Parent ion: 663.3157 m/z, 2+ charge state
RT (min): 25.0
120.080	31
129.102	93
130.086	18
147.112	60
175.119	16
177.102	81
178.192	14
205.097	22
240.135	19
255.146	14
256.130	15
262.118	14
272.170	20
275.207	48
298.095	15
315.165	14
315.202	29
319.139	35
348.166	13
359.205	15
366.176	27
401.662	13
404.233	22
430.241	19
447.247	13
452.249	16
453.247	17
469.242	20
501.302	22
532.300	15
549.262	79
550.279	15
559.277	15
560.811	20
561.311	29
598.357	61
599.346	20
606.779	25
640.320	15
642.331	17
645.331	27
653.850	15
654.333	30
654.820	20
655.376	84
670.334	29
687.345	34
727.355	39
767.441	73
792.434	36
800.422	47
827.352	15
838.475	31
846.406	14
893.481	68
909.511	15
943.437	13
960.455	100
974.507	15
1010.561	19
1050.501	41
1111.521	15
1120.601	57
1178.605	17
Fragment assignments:
175.119 → y1 +R
272.170 → y2 +P
359.205 → y3 +S
430.241 → y4 +A
559.277 → y5 +E
687.345 → y6 +Q
800.422 → y7 +L
960.455 → y8 +C(cam)
549.262 → y9(2+) +H
606.779 → y10(2+) +D
366.176 → b3 +LDH
255.146 → y2-17
943.437 → y8-17
348.166 → b3-18
256.130 → internal-ASP
Candidate peptides: {"LDHC(cam)LQEASPR": "near certain"}
Formula: C54H88N18O19S | Theoretical neutral mass: 1324.6194 Da | Matched intensity: 24% | Protein match: GH3 domain-containing protein (GHDC, Q8N2G8) | Precursor neutral mass: 1324.617 Da | Order not fixed by the main ion series: none
Another precursor seems to contribute: GFGGITHGPPEKK, charge 2, m/z 662.85; its peaks: y1 147.112, b2 205.097, b3 262.118, y2 275.207, b4 319.139, y4 501.302, y5 598.357, y6 655.376, b7 670.334, b8 727.355, y7 792.434, y8 893.481, b11 1050.501

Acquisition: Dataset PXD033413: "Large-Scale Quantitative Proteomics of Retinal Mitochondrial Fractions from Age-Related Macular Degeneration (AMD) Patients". The sample was obtained from Homo sapiens. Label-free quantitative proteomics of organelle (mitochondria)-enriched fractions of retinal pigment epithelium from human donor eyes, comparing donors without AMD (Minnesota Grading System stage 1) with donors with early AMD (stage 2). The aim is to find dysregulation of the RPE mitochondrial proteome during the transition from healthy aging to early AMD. Recorded for this sample: material: retinal pigment epithelium, organelle-enriched fraction; clinical group: early AMD (Minnesota Grading System stage 2). enzyme=trypsin. The instrument was Orbitrap Fusion Lumos.